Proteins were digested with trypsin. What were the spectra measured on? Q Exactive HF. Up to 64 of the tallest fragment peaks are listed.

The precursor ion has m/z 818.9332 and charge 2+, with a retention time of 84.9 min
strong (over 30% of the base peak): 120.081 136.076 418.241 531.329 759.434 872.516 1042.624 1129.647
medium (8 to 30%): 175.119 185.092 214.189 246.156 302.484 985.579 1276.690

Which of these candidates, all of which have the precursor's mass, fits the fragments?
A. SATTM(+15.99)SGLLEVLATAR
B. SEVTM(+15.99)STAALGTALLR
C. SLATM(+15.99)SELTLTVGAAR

The answer is A. Looking at matched b and y ions, we get 9 for A, 1 for B and 2 for C.

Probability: 99%
Peak assignments: 175.119 = y1, 246.156 = y2, 418.241 = y4, 531.329 = y5, 759.434 = y7, 872.516 = y8, 1042.624 = y10, 1129.647 = y11, 1276.690 = y12